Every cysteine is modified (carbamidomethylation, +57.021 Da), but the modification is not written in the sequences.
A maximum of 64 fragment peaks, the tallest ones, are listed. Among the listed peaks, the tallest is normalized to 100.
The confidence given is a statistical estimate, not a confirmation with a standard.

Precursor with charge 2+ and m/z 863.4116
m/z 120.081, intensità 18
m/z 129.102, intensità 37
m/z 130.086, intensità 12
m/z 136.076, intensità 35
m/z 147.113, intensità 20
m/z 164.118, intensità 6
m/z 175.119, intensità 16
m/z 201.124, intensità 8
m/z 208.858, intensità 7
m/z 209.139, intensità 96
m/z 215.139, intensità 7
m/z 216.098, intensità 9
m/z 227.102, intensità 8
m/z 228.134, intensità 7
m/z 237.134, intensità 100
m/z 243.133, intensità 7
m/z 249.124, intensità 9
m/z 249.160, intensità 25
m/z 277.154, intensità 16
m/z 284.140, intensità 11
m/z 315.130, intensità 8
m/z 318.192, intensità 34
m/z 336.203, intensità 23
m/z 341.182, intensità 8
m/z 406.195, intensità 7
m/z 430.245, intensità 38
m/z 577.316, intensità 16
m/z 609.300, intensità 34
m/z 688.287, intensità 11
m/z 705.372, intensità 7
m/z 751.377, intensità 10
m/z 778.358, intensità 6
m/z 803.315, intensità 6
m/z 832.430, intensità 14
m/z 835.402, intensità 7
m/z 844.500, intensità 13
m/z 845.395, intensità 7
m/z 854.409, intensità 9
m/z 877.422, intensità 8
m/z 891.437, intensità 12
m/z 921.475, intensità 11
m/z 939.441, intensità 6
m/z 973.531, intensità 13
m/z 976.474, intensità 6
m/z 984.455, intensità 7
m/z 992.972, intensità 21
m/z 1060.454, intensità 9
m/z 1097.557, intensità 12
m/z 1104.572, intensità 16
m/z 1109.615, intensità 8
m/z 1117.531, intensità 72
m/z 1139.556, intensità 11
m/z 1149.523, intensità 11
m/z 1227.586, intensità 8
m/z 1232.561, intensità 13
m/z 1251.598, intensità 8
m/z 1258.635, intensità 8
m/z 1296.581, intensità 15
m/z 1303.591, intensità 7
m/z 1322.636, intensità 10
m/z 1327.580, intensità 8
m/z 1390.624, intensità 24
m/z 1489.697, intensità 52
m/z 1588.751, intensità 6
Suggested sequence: HVVSADPEGEQFPWK (confidence 0.99)
PTMs: none
Elemental formula: C79H112N20O24
Theoretical neutral mass: 1724.8158 Da
Cleavages seen: 11 of 14
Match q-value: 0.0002
Annotated peaks:
* 237.13 = b2
* 209.14 = a2
* 1117.53 = y9
* 1489.70 = y13
* 430.25 = y3
* 129.10 = y1-H2O
* 318.19 = b3-H2O
* 609.30 = b6
* 1390.62 = y12
* 336.20 = b3
* 147.11 = y1
* 120.08 = imm(F)
* 577.32 = y4
* 1296.58 = b12
* 1232.56 = y10
* 130.09 = y1-NH3
* 891.44 = y7
* 284.14 = int PW
* 1149.52 = b11
* 854.41 = precursor-H2O^2
* 227.10 = int PE
* 315.13 = int GEQ
* 705.37 = y5
* 835.40 = b8
* 1303.59 = y11
* 1588.75 = y14

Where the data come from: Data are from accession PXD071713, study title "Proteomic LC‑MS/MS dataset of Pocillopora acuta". Material from Pocillopora acuta was analysed. Digestion protease: trypsin. MS/MS on Q Exactive HF, fragmentation by HCD.